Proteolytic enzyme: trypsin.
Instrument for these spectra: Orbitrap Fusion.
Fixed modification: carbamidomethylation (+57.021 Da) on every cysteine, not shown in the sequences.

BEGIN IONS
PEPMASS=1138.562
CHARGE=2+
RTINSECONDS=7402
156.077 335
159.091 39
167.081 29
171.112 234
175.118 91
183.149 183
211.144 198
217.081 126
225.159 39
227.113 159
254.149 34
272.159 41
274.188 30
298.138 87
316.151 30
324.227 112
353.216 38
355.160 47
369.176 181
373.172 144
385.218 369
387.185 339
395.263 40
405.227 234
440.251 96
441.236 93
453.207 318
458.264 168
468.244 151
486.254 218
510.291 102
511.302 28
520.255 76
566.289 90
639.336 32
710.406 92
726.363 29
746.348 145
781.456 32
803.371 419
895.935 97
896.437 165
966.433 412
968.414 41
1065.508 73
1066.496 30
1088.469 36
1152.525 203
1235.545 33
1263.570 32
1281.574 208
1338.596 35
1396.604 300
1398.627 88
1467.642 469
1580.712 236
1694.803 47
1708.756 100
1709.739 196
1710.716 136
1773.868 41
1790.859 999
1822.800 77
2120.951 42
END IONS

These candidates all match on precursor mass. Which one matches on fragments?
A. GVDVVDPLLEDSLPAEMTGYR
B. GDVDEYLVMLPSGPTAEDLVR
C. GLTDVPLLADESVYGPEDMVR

The answer is C, GLTDVPLLADESVYGPEDMVR. The counts of b and y ions that match are 1 for A, 2 for B and 19 for C.

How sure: very strong
Fragment matches:
ion	m/z
y16	1790.86
y13	1467.64
y7	803.37
y8	966.43
b4	387.19
y12	1396.60
y14	1580.71
y3	405.23
b2	171.11
b5	486.25
y11	1281.57
y10	1152.53
internal PL	211.14
internal PL-28	183.15
b4-18	369.18
y16^2 13C	896.44
b5-18	468.24
y6	746.35
internal TD	217.08
internal PLL	324.23
internal PLLAD	510.29
y16^2	895.94
y1	175.12
internal TDV-18	298.14
y4	520.26
y9	1065.51
b3	272.16
internal PLLA	395.26
b3-18	254.15
y11-18	1263.57
internal PLLADE	639.34
internal TDV	316.15
y2	274.19